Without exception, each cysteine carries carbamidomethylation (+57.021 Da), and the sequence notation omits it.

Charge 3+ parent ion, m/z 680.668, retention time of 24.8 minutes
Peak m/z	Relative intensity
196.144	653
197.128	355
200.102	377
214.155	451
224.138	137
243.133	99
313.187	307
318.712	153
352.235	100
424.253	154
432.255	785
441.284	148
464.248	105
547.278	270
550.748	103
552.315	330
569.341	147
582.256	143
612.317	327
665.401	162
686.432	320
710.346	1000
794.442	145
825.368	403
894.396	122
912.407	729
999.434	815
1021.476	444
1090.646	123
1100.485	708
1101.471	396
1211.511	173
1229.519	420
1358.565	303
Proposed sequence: QIKAQIEETSSDYDREK, probability 99%
PTMs: none
Formula: C85H138N24O34
Calculated mass: 2038.9807 Da
Matched intensity: 74%
Bond coverage: 11 of 16
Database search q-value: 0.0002
From protein: Chaperonin GroEL (groEL, A0A1I7MYD5)
Order not shown by the fragments: Q1-A4, R15-K17
Peak labels:
* 200.102 = internal-AQ
* 214.155 = a2
* 224.138 = b2-H2O
* 243.133 = internal-IE
* 313.187 = internal-AQI
* 352.235 = b3-H2O
* 424.253 = b4-NH3
* 432.255 = y3
* 441.284 = b4
* 547.278 = y4
* 550.748 = y9^2+
* 552.315 = b5-NH3
* 569.341 = b5
* 665.401 = b6-NH3
* 710.346 = y5
* 794.442 = b7-NH3
* 825.368 = y6
* 894.396 = y7-H2O
* 912.407 = y7
* 999.434 = y8
* 1100.485 = y9
* 1211.511 = y10-H2O
* 1229.519 = y10
* 1358.565 = y11

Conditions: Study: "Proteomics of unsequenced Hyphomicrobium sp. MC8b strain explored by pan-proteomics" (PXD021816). The sample was obtained from Hyphomicrobium sp. MC8b. Sample conditions: strain: MC8b; material: cells; medium: mineral minimal medium; time: exponential phase; genome: PRJEB40967. Enzymatic digestion was performed using trypsin. The peptides were measured on Q Exactive HF.